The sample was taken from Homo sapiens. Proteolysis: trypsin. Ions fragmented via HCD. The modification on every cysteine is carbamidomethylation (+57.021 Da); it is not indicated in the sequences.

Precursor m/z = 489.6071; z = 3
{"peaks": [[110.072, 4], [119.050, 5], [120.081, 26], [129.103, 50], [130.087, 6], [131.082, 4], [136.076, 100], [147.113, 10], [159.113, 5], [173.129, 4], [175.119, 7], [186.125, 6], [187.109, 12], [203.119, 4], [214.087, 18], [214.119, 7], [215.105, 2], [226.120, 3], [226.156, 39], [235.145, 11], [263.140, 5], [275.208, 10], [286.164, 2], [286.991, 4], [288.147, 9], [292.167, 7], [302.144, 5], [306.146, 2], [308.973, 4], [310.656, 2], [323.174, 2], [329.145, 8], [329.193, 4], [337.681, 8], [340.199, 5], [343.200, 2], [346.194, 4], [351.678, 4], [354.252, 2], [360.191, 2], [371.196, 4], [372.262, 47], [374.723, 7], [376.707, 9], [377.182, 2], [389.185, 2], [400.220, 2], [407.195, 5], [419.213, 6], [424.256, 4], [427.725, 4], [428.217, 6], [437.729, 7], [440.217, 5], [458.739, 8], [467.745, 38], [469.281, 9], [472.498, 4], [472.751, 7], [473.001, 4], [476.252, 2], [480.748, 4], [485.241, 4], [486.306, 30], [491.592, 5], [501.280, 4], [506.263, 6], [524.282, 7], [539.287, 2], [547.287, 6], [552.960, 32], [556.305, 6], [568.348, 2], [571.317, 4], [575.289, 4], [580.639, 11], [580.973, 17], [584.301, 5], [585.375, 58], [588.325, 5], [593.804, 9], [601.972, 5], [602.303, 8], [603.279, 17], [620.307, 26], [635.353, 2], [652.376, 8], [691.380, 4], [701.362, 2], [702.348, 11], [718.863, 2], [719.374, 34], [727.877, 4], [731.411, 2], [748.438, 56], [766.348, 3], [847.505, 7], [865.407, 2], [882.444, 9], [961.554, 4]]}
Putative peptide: YKDVNVYVNPKK
Est. probability: 99%
Modified residues: none
Formula: C68H107N17O19
Calculated mass: 1465.7929 Da
Precursor mass error: +4.5 ppm
Matched intensity: 65%
Assigned peaks: 136.076 (Y immonium); 585.375 (y5); 748.438 (y6); 129.103 (y1-H2O); 372.262 (y3); 226.156 (int(PK)); 719.374 (b6); 486.306 (y4); 620.307 (b5); 603.279 (b5-NH3); 187.109 (int(DV-CO)); 702.348 (b6-NH3); 235.145 (y4-NH3^2); 147.113 (y1); 275.208 (y2); 469.281 (y4-NH3); 882.444 (b7); 329.145 (int(DVN)); 652.376 (y11^2); 292.167 (b2); 214.119 (int(VN)); 847.505 (y7); 374.723 (y6^2); 186.125 (int(VN-CO)); 506.263 (b4); 428.217 (int(DVNV)); 130.087 (y1-NH3); 588.325 (y10^2); 263.140 (int(VY)); 340.199 (int(NPK)); 302.144 (b5-NH3^2); 407.195 (b3); 691.380 (a6); 961.554 (y8); 424.256 (y7^2); 351.678 (b6-NH3^2); 354.252 (y3-H2O); 310.656 (b5^2); 215.105 (int(DV)); 701.362 (b6-H2O); 865.407 (b7-NH3); 476.252 (int(VNVY)); 377.182 (int(NVY)); 389.185 (b3-H2O); 343.200 (int(KDV)); 360.191 (b6^2); 731.411 (y6-NH3); 568.348 (y5-NH3)